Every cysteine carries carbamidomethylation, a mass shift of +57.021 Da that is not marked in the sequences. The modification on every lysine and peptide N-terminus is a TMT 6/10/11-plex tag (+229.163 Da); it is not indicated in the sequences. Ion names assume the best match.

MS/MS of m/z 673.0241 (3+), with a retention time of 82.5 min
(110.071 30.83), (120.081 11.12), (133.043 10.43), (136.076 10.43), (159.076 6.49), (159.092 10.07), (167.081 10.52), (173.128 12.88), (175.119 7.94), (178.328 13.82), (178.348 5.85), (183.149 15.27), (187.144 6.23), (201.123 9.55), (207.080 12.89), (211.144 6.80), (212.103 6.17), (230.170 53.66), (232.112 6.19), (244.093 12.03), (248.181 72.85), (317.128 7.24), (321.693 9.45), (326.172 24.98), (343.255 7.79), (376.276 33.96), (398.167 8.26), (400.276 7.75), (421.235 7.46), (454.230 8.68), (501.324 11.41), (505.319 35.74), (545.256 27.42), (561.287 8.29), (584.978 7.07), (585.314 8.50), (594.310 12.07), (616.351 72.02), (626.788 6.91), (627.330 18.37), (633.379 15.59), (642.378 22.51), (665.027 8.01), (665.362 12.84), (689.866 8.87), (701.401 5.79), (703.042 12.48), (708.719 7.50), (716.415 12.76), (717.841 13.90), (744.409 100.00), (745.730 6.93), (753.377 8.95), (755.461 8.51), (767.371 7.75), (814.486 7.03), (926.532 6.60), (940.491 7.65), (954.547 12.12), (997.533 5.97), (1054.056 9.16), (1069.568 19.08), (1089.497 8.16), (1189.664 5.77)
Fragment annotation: 207.080 is y2; 230.170 is whole tag; 317.128 is y3-H2O; 326.172 is internal PLD; 343.255 is b1; 400.276 is b2; 454.230 is internal DQPL; 501.324 is b3; 616.351 is b4; 716.415 is a5; 744.409 is b5; 954.547 is b7; 1069.568 is b8
Proposed peptide: LGTDQPLDQATISLQMG
Reliability: 99%
Mods: only the fixed ones
Precursor mass error: +5.2 ppm
Explained intensity: 35%
Bonds covered: 8 of 16
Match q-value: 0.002
From protein: Calponin-1 (CNN1, P51911)
Location: 193-209
Protein's organism: Homo sapiens
Observed mass: 2016.050 Da
Specificity: one end was not made by the enzyme
Residues whose order the peaks leave open: P6-L7, Q9-Q15, M16-G17

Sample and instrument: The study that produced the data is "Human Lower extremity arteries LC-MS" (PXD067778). Sample: Homo sapiens. Conditions of this sample: material: lower extremity artery. The digesting enzyme was trypsin. MS instrument: TripleTOF 5600 | fragmentation: HCD.